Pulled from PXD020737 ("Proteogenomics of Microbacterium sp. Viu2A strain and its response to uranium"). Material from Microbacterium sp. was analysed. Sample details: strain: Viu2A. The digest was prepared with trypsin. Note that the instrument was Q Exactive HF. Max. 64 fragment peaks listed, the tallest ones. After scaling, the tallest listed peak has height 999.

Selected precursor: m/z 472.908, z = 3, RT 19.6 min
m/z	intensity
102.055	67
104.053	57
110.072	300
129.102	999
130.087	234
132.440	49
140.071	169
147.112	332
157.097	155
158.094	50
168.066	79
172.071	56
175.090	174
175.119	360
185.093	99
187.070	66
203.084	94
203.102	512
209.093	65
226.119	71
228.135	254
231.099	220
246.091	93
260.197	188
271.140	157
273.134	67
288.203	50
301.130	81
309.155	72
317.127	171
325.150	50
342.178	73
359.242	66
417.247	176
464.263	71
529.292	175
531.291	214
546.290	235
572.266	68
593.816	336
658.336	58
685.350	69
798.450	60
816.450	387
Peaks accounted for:
* 175.119 = y1 +R
* 417.247 = y3 +IE
* 546.290 = y4 +E
* 529.292 = y8++
* 593.816 = y9++ +E
* 658.336 = y10++ +E
* 231.099 = b2 +TE
* 158.094 = y1-NH3
* 203.102 = a2
* 102.055 = E immonium
Best candidate: TEEQRQVEIER
Chance of being right: 0.99
Alternative assignments: n/a
Elemental formula: C57H97N19O23
Share of listed intensity explained: 30%
Backbone bonds with an ion: 6 of 10
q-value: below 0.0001
Order not fixed by the main ion series: Q4-V7, I9-E10